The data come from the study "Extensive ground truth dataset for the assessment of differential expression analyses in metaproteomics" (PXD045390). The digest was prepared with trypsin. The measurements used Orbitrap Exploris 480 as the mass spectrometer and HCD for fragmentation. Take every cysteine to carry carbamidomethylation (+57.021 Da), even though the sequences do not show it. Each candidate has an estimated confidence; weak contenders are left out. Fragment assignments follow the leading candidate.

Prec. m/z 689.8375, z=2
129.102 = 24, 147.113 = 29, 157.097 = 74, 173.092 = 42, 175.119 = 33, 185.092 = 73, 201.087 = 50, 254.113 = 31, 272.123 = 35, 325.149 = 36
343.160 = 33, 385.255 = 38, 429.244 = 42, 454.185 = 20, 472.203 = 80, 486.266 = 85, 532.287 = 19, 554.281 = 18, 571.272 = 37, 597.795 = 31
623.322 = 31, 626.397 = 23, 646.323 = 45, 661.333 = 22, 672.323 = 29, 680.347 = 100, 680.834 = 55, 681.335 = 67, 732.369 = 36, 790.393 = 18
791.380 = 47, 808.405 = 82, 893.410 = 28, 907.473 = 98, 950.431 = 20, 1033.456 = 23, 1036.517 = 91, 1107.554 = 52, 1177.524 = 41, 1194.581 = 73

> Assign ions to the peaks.
y1 147.113
y4 429.244
y5 486.266
y6 623.322
y7 680.347
y8 808.405
y9 907.473
y10 1036.517
y11 1107.554
y11++ 554.281
y12 1194.581
y12++ 597.795
y13++ 646.323
b2 185.092
b3 272.123
b4 343.160
b5 472.203
b6 571.272
b9 893.410
b10 950.431
y1-H2O 129.102
y8-NH3 791.380
b3-H2O 254.113
b4-H2O 325.149
a2 157.097
precursor-H2O++ 680.834
AE-CO internal 173.092
AE internal 201.087
precursor-H2O++ iso1 681.335

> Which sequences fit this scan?
SPSAEVQGHGPGQK
Estimated confidence: high

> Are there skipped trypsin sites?
There are none.

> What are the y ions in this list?
y1, y4, y5, y6, y7, y8, y9, y10, y11, y12 and y13.

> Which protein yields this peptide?
Gamma-butyrobetaine hydroxylase-like N-terminal domain-containing protein (RL2710, Q1MFS4, Rhizobium johnstonii), residues 40 to 53; number of other genes with the same peptide: 11.

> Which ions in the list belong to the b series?
b2, b3, b4, b5, b6, b9 and b10.